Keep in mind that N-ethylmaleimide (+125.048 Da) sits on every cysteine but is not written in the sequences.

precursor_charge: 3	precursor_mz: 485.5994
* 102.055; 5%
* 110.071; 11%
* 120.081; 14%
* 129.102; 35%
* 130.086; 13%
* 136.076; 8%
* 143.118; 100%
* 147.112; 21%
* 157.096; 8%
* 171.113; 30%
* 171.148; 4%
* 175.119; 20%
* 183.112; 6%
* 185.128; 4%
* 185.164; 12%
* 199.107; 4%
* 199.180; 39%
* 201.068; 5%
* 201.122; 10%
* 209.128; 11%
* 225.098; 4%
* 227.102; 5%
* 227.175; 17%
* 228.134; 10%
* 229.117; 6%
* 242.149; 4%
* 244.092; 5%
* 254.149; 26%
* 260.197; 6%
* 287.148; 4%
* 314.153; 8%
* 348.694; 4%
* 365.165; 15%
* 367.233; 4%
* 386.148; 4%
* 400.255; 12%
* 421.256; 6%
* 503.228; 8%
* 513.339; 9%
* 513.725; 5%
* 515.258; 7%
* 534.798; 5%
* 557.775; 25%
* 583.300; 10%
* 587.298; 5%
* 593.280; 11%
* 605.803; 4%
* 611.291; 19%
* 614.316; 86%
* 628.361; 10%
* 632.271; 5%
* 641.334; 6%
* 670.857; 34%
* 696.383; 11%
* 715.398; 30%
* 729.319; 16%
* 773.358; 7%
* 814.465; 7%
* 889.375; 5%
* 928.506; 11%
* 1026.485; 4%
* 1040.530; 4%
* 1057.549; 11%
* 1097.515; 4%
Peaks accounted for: 110.071 Imm-H, 129.102 y1-H2O+, 130.086 y1-NH3+, 143.118 a2+, 147.112 y1+, 171.113 b2+, 209.128 y3++, 228.134 internal VAG, 242.149 b3+, 1040.530 y9-NH3+, 1057.549 y9+
Top hit: AVAGVMITASHNRK
Estimated probability: 60%
Other candidates: something unlisted (40%)
Observed mass: 1453.776 Da
Another precursor seems to contribute: FRGYSIPECQK, charge 3, m/z 484.90; its peaks: 503.228 y3+, 611.291 b5+, 632.271 y4+, 729.319 y5+

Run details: Source organism: Rattus norvegicus. Cleaved with trypsin. Which instrument? Q Exactive HF.